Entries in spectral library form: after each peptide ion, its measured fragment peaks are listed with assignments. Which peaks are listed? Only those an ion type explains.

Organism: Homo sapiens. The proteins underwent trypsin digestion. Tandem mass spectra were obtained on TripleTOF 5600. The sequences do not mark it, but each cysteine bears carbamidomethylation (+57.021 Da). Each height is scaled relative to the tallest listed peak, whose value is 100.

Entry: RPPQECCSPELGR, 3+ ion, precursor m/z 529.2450
102.0572 4 imm. E
175.1207 9 y1+
240.1402 4 b4++
254.1641 15 b2+
286.1633 12 y5++
304.6664 7 b5++
345.2275 13 y3+
384.6825 5 b6++
464.6996 5 b7++
479.2640 7 b4+
508.2122 8 b8++
554.2890 5 y5-NH3+
571.3217 100 y5+
580.3196 8 a5+
608.3171 19 b5+
658.3498 30 y6+
740.3545 7 a6+
750.3521 8 b6-H2O+
751.3204 8 b6-NH3+
768.3552 23 b6+
818.4022 24 y7+
928.3702 6 b7+
1015.4144 12 b8+
1107.4570 3 y9+
Posterior probability: 99%